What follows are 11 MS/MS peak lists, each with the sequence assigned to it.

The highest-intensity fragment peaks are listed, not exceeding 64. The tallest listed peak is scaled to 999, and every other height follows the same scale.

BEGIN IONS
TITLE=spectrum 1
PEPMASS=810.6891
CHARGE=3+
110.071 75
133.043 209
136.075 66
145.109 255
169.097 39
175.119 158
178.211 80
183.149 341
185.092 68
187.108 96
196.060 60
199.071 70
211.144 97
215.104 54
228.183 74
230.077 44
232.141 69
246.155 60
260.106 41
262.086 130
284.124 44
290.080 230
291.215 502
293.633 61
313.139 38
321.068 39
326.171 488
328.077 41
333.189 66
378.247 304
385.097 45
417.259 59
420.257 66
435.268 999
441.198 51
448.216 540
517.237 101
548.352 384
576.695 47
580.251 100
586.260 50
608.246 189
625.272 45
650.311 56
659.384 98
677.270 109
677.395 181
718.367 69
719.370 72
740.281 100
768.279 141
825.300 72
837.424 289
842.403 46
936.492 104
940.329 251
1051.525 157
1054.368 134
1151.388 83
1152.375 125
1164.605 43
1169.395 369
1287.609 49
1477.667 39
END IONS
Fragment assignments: 133.043 is Imm-C(cam) | 145.109 is cleaved tag | 183.149 is int. PI-CO | 187.108 is int. DV-CO | 211.144 is int. PI | 215.104 is int. DV | 230.077 is int. DN | 232.141 is b1 | 260.106 is int. VC[+57.0215] | 262.086 is int. C[+57.0215]E-CO | 290.080 is int. C[+57.0215]E | 291.215 is y1 | 321.068 is int. C[+57.0215]C[+57.0215] | 326.171 is int. DPI | 333.189 is b2 | 378.247 is y2 | 417.259 is y3-H2O | 435.268 is y3 | 441.198 is int. DPID | 448.216 is b3 | 548.352 is y4 | 580.251 is a4 | 608.246 is b4 | 659.384 is y5-H2O | 677.395 is y5 | 740.281 is a5 | 768.279 is b5 | 825.300 is b6 | 837.424 is y6 | 936.492 is y7 | 940.329 is b7 | 1051.525 is y8 | 1054.368 is b8 | 1151.388 is b9-H2O | 1152.375 is b9-NH3 | 1164.605 is y9 | 1169.395 is b9
Peptide: [+144.1021]-STDC[+57.0215]C[+57.0215]GDNDPIDVC[+57.0215]EIGSK[+144.1021]
Confidence in the match: 99%
Next best: n/a
Formula: C90[13C]6H156N26[15N]2O39S3 | Monoisotopic mass: 2429.0389 Da | Bond coverage: 18 of 18 | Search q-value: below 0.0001 | Protein match: Inorganic pyrophosphatase 2, mitochondrial (Ppa2, Q91VM9) | Stretches of unproven order: none

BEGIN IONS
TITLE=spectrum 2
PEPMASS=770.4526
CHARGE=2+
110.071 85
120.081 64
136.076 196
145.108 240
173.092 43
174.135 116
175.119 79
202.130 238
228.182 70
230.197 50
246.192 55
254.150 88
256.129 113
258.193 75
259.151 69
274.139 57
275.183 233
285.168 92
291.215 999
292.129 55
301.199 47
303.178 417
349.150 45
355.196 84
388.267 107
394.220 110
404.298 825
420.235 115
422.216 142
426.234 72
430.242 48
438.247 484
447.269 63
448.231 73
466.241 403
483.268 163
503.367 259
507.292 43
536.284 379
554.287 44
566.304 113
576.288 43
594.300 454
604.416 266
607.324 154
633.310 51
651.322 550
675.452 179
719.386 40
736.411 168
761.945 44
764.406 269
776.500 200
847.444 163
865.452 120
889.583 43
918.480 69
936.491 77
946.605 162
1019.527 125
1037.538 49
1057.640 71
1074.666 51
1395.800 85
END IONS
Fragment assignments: 136.076 is Imm-Y | 145.108 is cleaved tag | 173.092 is int. TA | 174.135 is a1 | 202.130 is b1 | 256.129 is int. TAT-H2O | 274.139 is int. TAT | 275.183 is a2 | 285.168 is b2-H2O | 291.215 is y1 | 292.129 is int. YQ | 303.178 is b2 | 349.150 is int. YQG | 404.298 is y2 | 438.247 is a3 | 448.231 is b3-H2O | 466.241 is b3 | 503.367 is y3 | 566.304 is a4 | 576.288 is b4-H2O | 594.300 is b4 | 604.416 is y4 | 633.310 is b5-H2O | 651.322 is b5 | 675.452 is y5 | 736.411 is a6 | 761.945 is precursor-NH3 2+ | 764.406 is b6 | 776.500 is y6 | 847.444 is b7-H2O | 865.452 is b7 | 889.583 is y7 | 918.480 is b8-H2O | 936.491 is b8 | 946.605 is y8 | 1019.527 is b9-H2O | 1037.538 is b9 | 1057.640 is y9-NH3 | 1074.666 is y9
Peptide: [+144.1021]-GTYQGLTATVLK[+144.1021]
Confidence in the match: 99%
Next best: n/a
Formula: C64[13C]6H118N16[15N]2O20 | Monoisotopic mass: 1538.8912 Da | Bond coverage: 11 of 11 | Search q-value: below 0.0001 | Protein match: Tricarboxylate transport protein, mitochondrial (Slc25a1, Q8JZU2) | Stretches of unproven order: none

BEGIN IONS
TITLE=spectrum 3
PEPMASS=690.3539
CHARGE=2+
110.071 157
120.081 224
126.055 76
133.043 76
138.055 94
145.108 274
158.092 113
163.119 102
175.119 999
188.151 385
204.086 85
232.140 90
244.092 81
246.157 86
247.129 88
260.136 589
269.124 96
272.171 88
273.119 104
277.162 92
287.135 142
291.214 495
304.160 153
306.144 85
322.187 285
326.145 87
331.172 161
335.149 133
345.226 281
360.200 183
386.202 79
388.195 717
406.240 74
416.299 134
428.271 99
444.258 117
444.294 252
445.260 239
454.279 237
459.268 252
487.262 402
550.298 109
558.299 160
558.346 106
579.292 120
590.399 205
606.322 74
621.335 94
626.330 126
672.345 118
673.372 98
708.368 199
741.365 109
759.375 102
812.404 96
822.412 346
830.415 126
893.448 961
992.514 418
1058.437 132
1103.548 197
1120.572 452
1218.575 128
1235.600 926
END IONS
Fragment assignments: 120.081 is Imm-F | 145.108 is cleaved tag | 158.092 is y1-NH3 | 175.119 is y1 | 232.140 is a1 | 260.136 is b1 | 273.119 is int. ANS | 287.135 is y2-NH3 | 304.160 is y2 | 306.144 is int. SAF | 360.200 is a2 | 386.202 is y3-NH3 | 388.195 is b2 | 459.268 is a3 | 487.262 is b3 | 550.298 is y4 | 558.299 is b4 | 621.335 is y5 | 672.345 is b5 | 708.368 is y6 | 741.365 is b6-H2O | 759.375 is b6 | 812.404 is b7-H2O | 822.412 is y7 | 830.415 is b7 | 893.448 is y8 | 992.514 is y9 | 1103.548 is y10-NH3 | 1120.572 is y10
Peptide: [+144.1021]-DQVANSAFVER
Confidence in the match: 99%
Next best: n/a
Formula: C56[13C]3H94N17[15N]O20 | Monoisotopic mass: 1378.6963 Da | Bond coverage: 9 of 10 | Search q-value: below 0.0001 | Protein match: Heat shock protein HSP 90-alpha (Hsp90aa1, P07901) | Stretches of unproven order: F8-V9

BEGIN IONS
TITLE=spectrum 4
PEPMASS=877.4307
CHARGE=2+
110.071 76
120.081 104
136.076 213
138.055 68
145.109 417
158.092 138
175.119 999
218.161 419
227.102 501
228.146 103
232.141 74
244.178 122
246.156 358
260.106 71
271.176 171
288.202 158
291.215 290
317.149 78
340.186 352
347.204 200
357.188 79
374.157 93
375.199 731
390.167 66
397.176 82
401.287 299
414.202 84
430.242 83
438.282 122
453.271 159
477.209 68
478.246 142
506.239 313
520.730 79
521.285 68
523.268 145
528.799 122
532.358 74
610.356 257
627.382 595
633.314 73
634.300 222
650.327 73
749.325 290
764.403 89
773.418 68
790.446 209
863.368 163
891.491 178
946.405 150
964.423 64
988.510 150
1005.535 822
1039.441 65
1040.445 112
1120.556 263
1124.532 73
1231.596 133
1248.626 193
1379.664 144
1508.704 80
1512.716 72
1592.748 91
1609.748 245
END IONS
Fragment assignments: 136.076 is Imm-Y | 145.109 is cleaved tag | 158.092 is y1-NH3 | 175.119 is y1 | 218.161 is a1 | 227.102 is int. PE | 246.156 is b1 | 260.106 is int. MQ | 271.176 is y2-NH3 | 288.202 is y2 | 340.186 is int. PEI | 347.204 is a2 | 357.188 is b2-H2O | 375.199 is b2 | 390.167 is int. YPE | 401.287 is y3 | 453.271 is int. PEIL | 478.246 is a3 | 506.239 is b3 | 610.356 is y5-NH3 | 627.382 is y5 | 634.300 is b4 | 749.325 is b5 | 773.418 is y6-NH3 | 790.446 is y6 | 863.368 is b6 | 891.491 is y7 | 946.405 is b7-H2O | 964.423 is b7 | 988.510 is y8-NH3 | 1005.535 is y8 | 1120.556 is y9 | 1231.596 is y10-NH3 | 1248.626 is y10 | 1379.664 is y11 | 1508.704 is y12
Peptide: [+144.1021]-TEMQDNTYPEILR
Confidence in the match: 99%
Next best: n/a
Formula: C72[13C]3H120N19[15N]O26S | Monoisotopic mass: 1752.8474 Da | Bond coverage: 11 of 12 | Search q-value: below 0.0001 | Protein match: ATP-dependent RNA helicase DHX15 (Dhx15, O35286) | Stretches of unproven order: P9-E10

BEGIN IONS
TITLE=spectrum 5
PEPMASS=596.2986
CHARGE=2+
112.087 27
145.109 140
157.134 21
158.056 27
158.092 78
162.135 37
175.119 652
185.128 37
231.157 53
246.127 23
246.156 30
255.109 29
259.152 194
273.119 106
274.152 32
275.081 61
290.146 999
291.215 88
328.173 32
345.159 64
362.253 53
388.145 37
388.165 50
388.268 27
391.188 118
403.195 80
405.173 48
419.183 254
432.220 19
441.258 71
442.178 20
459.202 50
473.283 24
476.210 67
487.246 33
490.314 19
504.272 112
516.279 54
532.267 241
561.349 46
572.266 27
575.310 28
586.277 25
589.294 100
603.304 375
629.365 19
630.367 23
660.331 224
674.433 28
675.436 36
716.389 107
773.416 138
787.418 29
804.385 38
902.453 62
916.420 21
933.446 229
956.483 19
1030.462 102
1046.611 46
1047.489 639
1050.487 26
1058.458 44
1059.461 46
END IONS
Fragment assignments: 112.087 is Imm-R-NH3 | 145.109 is cleaved tag | 157.134 is int. LA-CO | 158.092 is y1-NH3 | 175.119 is y1 | 185.128 is int. LA | 231.157 is a1 | 259.152 is b1 | 273.119 is y2-NH3 | 290.146 is y2 | 345.159 is int. C[+57.0215]LA | 388.145 is y3-NH3 | 391.188 is a2 | 405.173 is y3 | 419.183 is b2 | 476.210 is y4 | 504.272 is a3 | 532.267 is b3 | 572.266 is y5-NH3 | 575.310 is a4 | 586.277 is b4-NH3 | 589.294 is y5 | 603.304 is b4 | 660.331 is y6 | 716.389 is b5 | 773.416 is y7 | 787.418 is b6 | 902.453 is b7 | 916.420 is y8-NH3 | 933.446 is y8
Peptide: [+144.1021]-NC[+57.0215]LALADDR
Confidence in the match: 99%
Next best: n/a
Formula: C45[13C]3H82N15[15N]O17S | Monoisotopic mass: 1190.5836 Da | Bond coverage: 8 of 8 | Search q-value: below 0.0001 | Protein match: Core histone macro-H2A.1 (Macroh2a1, Q9QZQ8) | Stretches of unproven order: none

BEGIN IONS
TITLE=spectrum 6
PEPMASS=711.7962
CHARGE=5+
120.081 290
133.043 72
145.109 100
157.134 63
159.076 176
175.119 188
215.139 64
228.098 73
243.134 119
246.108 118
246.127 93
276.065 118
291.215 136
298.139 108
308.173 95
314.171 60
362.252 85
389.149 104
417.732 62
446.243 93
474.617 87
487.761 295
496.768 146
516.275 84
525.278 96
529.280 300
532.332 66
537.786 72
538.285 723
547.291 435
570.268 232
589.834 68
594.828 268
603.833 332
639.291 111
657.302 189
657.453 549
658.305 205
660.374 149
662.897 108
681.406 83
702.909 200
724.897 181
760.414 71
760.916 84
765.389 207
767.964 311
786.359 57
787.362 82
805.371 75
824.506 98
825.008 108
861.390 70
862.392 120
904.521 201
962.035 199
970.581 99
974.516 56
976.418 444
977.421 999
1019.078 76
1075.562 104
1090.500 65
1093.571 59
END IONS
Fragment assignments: 133.043 is Imm-C(cam) | 145.109 is cleaved tag | 159.076 is int. SA | 175.119 is y1 | 215.139 is int. TL | 228.098 is int. SAS-H2O | 243.134 is int. LE | 246.108 is int. SAS | 276.065 is int. DC[+57.0215] | 314.171 is int. LEA | 389.149 is int. LDC[+57.0215] | 417.732 is b6 2+ | 446.243 is b7 2+ | 474.617 is y11 3+ | 487.761 is b8-H2O 2+ | 496.768 is b8 2+ | 532.332 is b2 | 538.285 is b9-H2O 2+ | 547.291 is b9 2+ | 594.828 is b10-H2O 2+ | 603.833 is b10 2+ | 657.453 is y4 | 660.374 is b11 2+ | 662.897 is y10 2+ | 702.909 is y11-NH3 2+ | 724.897 is b12 2+ | 760.414 is b13 2+ | 760.916 is b13 2+ isotope | 767.964 is y12 2+ | 824.506 is y13 2+ | 825.008 is y13 2+ isotope | 904.521 is y14 2+ | 962.035 is y15 2+ | 970.581 is y7 | 974.516 is b8-H2O | 1075.562 is b9-H2O | 1093.571 is b9
Peptide: [+144.1021]-K[+144.1021]DGSASGTTLLEALDC[+57.0215]ILPPTRPTDK[+144.1021]PLR
Confidence in the match: 99%
Next best: n/a
Formula: C146[13C]9H264N41[15N]3O48S | Monoisotopic mass: 3553.9503 Da | Bond coverage: 18 of 28 | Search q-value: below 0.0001 | Protein match: Elongation factor 1-alpha 1 (Eef1a1, P10126) | Stretches of unproven order: K1-D2, G3-S6, P20-R22, P23-D25, K26-L28

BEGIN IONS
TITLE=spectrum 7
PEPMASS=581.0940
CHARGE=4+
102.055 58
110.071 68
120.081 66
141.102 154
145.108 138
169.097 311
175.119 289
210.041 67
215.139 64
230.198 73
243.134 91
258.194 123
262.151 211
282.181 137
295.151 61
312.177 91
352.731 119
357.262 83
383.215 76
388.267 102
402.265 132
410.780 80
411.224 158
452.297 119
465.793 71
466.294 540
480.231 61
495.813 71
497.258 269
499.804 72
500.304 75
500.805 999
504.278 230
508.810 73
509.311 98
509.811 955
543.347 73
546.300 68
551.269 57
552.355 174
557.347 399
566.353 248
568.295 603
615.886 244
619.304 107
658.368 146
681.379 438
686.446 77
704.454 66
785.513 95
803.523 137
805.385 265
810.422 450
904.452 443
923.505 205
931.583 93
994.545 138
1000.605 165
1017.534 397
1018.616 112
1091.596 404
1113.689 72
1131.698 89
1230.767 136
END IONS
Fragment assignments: 102.055 is Imm-E | 110.071 is Imm-H | 141.102 is int. PA-CO | 145.108 is cleaved tag | 169.097 is int. PA | 175.119 is y1 | 215.139 is int. LE-CO | 243.134 is int. LE | 282.181 is int. PAL | 295.151 is y2-NH3 | 312.177 is y2 | 352.731 is b4 2+ | 383.215 is y3 | 402.265 is b5 2+ | 411.224 is int. PALE | 466.294 is b6 2+ | 480.231 is y4-NH3 | 497.258 is y4 | 500.805 is b7-H2O 2+ | 509.811 is b7 2+ | 546.300 is y10 2+ | 551.269 is y5-NH3 | 557.347 is b8-H2O 2+ | 566.353 is b8 2+ | 568.295 is y5 | 615.886 is b9 2+ | 681.379 is y6 | 686.446 is b4-H2O | 704.454 is b4 | 785.513 is b5-H2O | 803.523 is b5 | 810.422 is y7 | 923.505 is y8 | 931.583 is b6 | 994.545 is y9 | 1000.605 is b7-H2O | 1018.616 is b7 | 1091.596 is y10 | 1113.689 is b8-H2O | 1131.698 is b8 | 1230.767 is b9
Peptide: [+144.1021]-K[+144.1021]ISSVQSIVPALEIANAHR
Confidence in the match: 95%
Next best: n/a
Formula: C97[13C]6H177N29[15N]2O29 | Monoisotopic mass: 2320.3470 Da | Bond coverage: 15 of 18 | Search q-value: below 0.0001 | Protein match: 60 kDa heat shock protein, mitochondrial (Hspd1, P63038) | Stretches of unproven order: K1-S4

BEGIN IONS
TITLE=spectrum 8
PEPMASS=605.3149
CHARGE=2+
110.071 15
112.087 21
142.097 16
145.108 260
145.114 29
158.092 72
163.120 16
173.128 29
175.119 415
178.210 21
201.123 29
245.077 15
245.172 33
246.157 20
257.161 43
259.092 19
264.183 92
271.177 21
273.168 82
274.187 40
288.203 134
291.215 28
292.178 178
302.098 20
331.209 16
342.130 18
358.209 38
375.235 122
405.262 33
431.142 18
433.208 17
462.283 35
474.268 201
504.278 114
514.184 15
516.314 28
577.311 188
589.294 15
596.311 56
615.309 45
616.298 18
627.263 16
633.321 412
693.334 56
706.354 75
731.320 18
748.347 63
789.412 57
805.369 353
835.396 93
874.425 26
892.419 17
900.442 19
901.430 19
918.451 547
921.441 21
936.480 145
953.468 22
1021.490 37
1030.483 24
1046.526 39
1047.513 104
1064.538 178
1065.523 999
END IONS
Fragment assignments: 112.087 is Imm-R-NH3 | 145.108 is cleaved tag | 158.092 is y1-NH3 | 173.128 is int. TV-CO | 175.119 is y1 | 201.123 is int. TV | 245.077 is int. DE | 257.161 is y2-NH3 | 259.092 is int. EE | 264.183 is a1 | 274.187 is y2 | 292.178 is b1 | 302.098 is int. GDE | 358.209 is y3-NH3 | 375.235 is y3 | 405.262 is b2 | 431.142 is int. GDEE | 462.283 is b3 | 504.278 is y4 | 577.311 is b4 | 596.311 is precursor-H2O 2+ | 615.309 is y5-H2O | 616.298 is y5-NH3 | 633.321 is y5 | 706.354 is b5 | 731.320 is y6-NH3 | 748.347 is y6 | 805.369 is y7 | 835.396 is b6 | 900.442 is y8-H2O | 901.430 is y8-NH3 | 918.451 is y8
Peptide: [+144.1021]-FLGDEETVR
Confidence in the match: 99%
Next best: n/a
Formula: C50[13C]3H84N13[15N]O18 | Monoisotopic mass: 1208.6159 Da | Bond coverage: 8 of 8 | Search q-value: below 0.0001 | Stretches of unproven order: none

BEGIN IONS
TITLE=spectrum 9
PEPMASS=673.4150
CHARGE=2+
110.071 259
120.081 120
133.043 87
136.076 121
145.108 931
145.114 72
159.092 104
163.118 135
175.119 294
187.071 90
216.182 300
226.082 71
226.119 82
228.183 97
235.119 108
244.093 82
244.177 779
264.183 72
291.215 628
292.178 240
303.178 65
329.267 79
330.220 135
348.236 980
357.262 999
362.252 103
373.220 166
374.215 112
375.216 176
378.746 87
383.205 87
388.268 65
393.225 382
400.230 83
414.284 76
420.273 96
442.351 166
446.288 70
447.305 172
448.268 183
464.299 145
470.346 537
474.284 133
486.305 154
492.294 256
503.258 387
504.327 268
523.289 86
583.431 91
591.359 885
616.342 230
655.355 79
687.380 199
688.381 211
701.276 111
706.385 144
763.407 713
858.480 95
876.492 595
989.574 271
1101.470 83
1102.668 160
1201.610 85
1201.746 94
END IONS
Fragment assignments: 145.108 is cleaved tag | 216.182 is a1 | 244.177 is b1 | 291.215 is y1 | 329.267 is a2 | 348.236 is y2 | 357.262 is b2 | 442.351 is a3 | 447.305 is y3 | 470.346 is b3 | 504.327 is y4 | 583.431 is b4 | 591.359 is y5 | 688.381 is y6-H2O | 706.385 is y6 | 763.407 is y7 | 858.480 is y8-H2O | 876.492 is y8 | 989.574 is y9 | 1102.668 is y10
Peptide: [+144.1021]-VIILGDSGVGK[+144.1021]
Confidence in the match: 99%
Next best: n/a
Formula: C55[13C]6H108N14[15N]2O17 | Monoisotopic mass: 1344.8220 Da | Bond coverage: 10 of 10 | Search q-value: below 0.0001 | Protein match: Ras-related protein Rab-7a (Rab7a, P51150) | Stretches of unproven order: none

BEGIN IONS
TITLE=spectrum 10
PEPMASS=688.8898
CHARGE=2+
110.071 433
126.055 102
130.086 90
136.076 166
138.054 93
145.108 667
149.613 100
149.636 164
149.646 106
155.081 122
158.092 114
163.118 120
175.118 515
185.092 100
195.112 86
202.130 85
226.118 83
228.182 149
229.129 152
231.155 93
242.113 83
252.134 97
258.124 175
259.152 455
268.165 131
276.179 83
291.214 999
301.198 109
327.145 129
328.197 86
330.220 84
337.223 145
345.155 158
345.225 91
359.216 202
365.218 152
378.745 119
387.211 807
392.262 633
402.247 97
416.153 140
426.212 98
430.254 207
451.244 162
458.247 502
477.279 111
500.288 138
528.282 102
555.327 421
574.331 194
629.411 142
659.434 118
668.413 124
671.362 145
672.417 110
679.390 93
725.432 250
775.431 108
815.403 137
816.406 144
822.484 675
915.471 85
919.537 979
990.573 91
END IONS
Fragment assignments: 136.076 is Imm-Y | 145.108 is cleaved tag | 155.081 is int. PG | 195.112 is int. PP | 231.155 is a1 | 252.134 is int. PPG | 259.152 is b1 | 268.165 is int. PGL | 291.214 is y1 | 359.216 is a2 | 365.218 is int. PPGL | 387.211 is b2 | 392.262 is y2 | 430.254 is a3 | 458.247 is b3 | 528.282 is int. PPGLY | 555.327 is y3 | 668.413 is y4 | 725.432 is y5 | 822.484 is y6 | 919.537 is y7 | 990.573 is y8
Peptide: [+144.1021]-NQAPPGLYTK[+144.1021]
Confidence in the match: 99%
Next best: n/a
Formula: C57[13C]6H101N15[15N]2O17 | Monoisotopic mass: 1375.7703 Da | Bond coverage: 9 of 9 | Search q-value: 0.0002 | Protein match: Argininosuccinate synthase (Ass1, P16460) | Stretches of unproven order: none

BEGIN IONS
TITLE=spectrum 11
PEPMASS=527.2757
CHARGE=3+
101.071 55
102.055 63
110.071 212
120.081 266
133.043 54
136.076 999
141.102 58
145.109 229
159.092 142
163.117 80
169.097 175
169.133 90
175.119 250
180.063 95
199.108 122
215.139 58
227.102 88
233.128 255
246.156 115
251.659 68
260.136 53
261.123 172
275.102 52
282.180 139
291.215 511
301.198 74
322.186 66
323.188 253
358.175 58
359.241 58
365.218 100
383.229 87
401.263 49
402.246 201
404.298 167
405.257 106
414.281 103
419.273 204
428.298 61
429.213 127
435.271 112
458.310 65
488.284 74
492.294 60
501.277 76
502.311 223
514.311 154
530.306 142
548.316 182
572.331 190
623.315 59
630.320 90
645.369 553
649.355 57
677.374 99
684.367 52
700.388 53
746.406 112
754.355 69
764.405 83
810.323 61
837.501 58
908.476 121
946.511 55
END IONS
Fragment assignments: 101.071 is Imm-Q | 102.055 is a1 | 136.076 is Imm-Y | 145.109 is cleaved tag | 275.102 is b2-H2O | 282.180 is int. PAL | 291.215 is y1 | 323.188 is y4 2+ | 358.175 is int. PYP | 383.229 is int. PALT | 401.263 is y2-H2O | 402.246 is y2-NH3 | 419.273 is y2 | 429.213 is int. PYPA | 530.306 is y3-H2O | 548.316 is y3 | 645.369 is y4
Peptide: [+42.0106]-SYPYPALTPEQK[+144.1021]
Confidence in the match: 90%
Next best: n/a
Formula: C71[13C]3H110N15[15N]O22 | Monoisotopic mass: 1578.8052 Da | Bond coverage: 4 of 11 | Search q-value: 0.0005 | Protein match: Fructose-bisphosphate aldolase (Aldoart2, A6ZI47) | Stretches of unproven order: S1-T8

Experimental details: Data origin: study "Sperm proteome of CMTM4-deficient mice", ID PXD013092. The analysed material came from Mus musculus. Conditions of this sample: material: sperm; itraq mix: Cmtm4 knockout and wild type. Proteins were digested with trypsin. Instrument for these spectra: Q Exactive.